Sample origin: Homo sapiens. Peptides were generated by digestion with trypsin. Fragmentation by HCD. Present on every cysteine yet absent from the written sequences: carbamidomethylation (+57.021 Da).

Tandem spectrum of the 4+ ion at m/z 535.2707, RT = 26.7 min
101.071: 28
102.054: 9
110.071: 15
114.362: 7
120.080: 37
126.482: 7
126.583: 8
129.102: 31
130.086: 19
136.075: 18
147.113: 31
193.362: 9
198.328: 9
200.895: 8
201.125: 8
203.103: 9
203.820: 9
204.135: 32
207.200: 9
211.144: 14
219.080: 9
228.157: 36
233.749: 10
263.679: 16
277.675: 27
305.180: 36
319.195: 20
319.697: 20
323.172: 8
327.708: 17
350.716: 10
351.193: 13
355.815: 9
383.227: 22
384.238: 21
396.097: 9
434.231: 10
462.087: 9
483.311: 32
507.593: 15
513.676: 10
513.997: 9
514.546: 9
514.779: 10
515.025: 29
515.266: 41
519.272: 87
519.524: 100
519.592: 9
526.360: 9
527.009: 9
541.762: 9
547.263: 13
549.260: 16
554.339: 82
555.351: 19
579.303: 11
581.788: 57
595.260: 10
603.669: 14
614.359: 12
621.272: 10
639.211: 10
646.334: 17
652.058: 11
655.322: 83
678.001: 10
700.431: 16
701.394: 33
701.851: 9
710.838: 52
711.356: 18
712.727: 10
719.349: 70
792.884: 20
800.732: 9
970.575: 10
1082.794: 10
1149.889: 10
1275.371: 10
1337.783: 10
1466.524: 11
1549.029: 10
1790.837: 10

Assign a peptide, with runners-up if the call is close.
GGRIVAM[Oxidation]QFVRTEQDETGK (secure, 99%)

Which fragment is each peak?
y1 = 147.11 | y2 = 204.14 | y3 = 305.18 | y4 = 434.23 | y5 = 549.26 | y10^2 = 581.79 | y11^2 = 655.32 | y12^2 = 719.35 | y13^2 = 792.88 | b4 = 384.24 | b5 = 483.31 | b6 = 554.34 | b6^2 = 277.68 | b7^2 = 351.19 | y1-18 = 129.10 | y1-17 = 130.09 | y12-17^2 = 710.84 | precursor-64^4 = 519.27 | imm Q = 101.07 | imm E = 102.05 | imm F = 120.08 | precursor-64^4 isotope = 519.52

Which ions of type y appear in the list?
y1, y2, y3, y4, y5, y10, y11, y12 and y13.